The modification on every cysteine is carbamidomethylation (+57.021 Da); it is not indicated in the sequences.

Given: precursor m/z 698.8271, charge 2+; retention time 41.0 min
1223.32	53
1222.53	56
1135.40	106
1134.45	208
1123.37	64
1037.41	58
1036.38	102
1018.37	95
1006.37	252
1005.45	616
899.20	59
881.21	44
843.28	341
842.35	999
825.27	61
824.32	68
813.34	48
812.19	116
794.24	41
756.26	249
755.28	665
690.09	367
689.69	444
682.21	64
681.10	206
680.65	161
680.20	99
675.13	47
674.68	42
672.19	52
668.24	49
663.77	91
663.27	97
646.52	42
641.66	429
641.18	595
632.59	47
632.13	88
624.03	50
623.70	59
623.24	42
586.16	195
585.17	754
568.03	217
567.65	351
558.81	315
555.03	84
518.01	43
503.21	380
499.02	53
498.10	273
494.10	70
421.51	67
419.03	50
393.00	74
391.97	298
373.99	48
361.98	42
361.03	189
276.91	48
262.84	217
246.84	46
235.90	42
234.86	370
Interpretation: DFEYSGLSHSVR
Confidence in the match: 0.99
Backbone bonds with an ion: 10 of 11; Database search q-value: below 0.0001
Labelled peaks: y(3)+ 361.03 | y(4)+ 498.10 | y(5)+ 585.17 | y(7)+ 755.28 | y(8)+ 842.35 | y(8)++ 421.51 | y(9)+ 1005.45 | y(9)++ 503.21 | y(10)+ 1134.45 | y(10)++ 567.65 | y(11)++ 641.18 | b(2)+ 262.84 | b(3)+ 391.97 | b(4)+ 555.03 | b(7)+ 812.19 | b(8)+ 899.20 | b(9)+ 1036.38 | b(10)+ 1123.37 | b(11)+ 1222.53 | y(6)-H2O+ 680.20 | y(8)-H2O+ 824.32 | y(10)-H2O++ 558.81 | y(11)-H2O++ 632.13 | b(3)-H2O+ 373.99 | b(5)-H2O+ 624.03 | b(6)-H2O+ 681.10 | b(7)-H2O+ 794.24 | b(8)-H2O+ 881.21 | b(9)-H2O+ 1018.37 | a(2)+ 234.86 | precursor-H2O++ 689.69 | y(3)+ iso1 361.98 | b(3)+ iso1 393.00 | y(4)+ iso1 499.02 | y(5)+ iso1 586.16 | b(6)-H2O+ iso1 682.21 | y(7)+ iso1 756.26 | b(7)+ iso1 813.34 | y(8)+ iso1 843.28 | y(9)+ iso1 1006.37 | b(9)+ iso1 1037.41 | y(10)+ iso1 1135.40

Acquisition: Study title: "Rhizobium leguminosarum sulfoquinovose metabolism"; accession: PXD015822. The analysed material came from Rhizobium cf. leguminosarum. Conditions of this sample: material: whole cell lysate; treatment: sulfoquinovose. Proteolysis was carried out with trypsin. Instrument used: LTQ Orbitrap Elite. Fragmentation used: CID. Fragment masses are of low resolution, good to about 0.5 m/z.